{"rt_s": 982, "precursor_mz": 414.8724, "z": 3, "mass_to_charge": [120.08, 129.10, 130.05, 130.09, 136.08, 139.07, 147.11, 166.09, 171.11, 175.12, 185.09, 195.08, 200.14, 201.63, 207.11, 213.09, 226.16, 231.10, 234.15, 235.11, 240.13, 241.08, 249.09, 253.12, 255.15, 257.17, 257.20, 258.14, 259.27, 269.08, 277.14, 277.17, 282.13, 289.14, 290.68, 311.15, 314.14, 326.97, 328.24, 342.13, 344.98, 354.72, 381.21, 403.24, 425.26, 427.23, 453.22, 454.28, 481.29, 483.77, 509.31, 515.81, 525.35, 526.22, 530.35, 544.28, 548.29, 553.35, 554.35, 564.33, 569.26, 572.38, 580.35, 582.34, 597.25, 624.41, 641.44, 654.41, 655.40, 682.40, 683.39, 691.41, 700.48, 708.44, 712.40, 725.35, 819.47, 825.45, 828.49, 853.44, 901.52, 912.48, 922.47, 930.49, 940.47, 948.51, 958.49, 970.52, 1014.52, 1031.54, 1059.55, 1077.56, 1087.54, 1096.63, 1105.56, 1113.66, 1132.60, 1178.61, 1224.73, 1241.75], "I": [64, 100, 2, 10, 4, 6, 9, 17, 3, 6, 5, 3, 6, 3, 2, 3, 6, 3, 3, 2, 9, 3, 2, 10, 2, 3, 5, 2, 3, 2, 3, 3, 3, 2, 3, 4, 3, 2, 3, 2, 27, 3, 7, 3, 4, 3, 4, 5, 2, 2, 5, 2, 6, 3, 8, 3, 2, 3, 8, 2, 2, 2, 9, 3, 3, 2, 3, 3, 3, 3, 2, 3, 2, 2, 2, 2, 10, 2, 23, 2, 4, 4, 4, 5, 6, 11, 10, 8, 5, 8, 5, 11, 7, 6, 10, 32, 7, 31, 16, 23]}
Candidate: M[Oxidation]EEEKAKKSF [almost certain]
Formula: C53H87N13O19S | Theoretical neutral mass: 1241.5962 Da | Precursor error: -0.7 ppm | Backbone bonds with an ion: 8 of 9 | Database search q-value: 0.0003 | Order not fixed by the main ion series: none
Identified fragments: y1+ = 166.09; y2+ = 253.12; y3+ = 381.21; y4+ = 509.31; y5+ = 580.35; y5++ = 290.68; y6+ = 708.44; y6++ = 354.72; y8++ = 483.77; y9++ = 548.29; y2-H2O+ = 235.11; y6-NH3+ = 691.41; y7-H2O+ = 819.47; y8-H2O+ = 948.51; y9-H2O+ = 1077.56; b2-CH4SO+ = 213.09; b3-CH4SO+ = 342.13; a2+ = 249.09; internal KAK = 328.24; immonium F = 120.08

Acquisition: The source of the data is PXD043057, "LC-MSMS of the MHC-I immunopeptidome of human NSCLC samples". The biological material was derived from Homo sapiens. Experimental condition: material: lung tumor tissue; clinical group: non-small cell lung carcinoma; extract: MHC class I immunoprecipitation (W6/32), eluted peptides. The samples were not digested with a protease. Instrument: orbitrap.